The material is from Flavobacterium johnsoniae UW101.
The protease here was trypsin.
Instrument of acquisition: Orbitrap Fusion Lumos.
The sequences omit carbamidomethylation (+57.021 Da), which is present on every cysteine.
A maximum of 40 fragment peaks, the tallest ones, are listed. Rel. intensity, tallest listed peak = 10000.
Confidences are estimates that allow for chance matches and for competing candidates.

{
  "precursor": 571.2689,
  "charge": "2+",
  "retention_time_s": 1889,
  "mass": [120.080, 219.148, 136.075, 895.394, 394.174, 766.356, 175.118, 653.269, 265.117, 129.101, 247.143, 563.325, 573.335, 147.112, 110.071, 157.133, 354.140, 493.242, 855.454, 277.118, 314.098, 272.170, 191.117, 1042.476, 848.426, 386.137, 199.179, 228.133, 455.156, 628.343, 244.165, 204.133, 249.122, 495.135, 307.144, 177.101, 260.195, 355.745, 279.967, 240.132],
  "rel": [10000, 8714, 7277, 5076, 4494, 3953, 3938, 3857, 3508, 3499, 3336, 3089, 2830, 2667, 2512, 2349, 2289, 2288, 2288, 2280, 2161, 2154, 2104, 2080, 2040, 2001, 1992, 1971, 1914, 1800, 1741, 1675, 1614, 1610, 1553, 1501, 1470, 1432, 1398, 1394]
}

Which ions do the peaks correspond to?
120.080 -> immonium F | 219.148 -> a2 | 895.394 -> y7 | 394.174 -> y3 | 766.356 -> y6 | 653.269 -> y5 | 129.101 -> y1-H2O | 247.143 -> b2 | 147.112 -> y1 | 493.242 -> y4 | 277.118 -> int. FE | 1042.476 -> y8 | 249.122 -> int. FE-CO | 307.144 -> y2

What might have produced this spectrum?
VFELCVSCK (almost certain, 99%)

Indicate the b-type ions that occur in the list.
b2.

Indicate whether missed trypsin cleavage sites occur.
It has none.

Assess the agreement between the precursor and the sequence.
The calculated m/z is 571.2727, so the error is -6.6 ppm.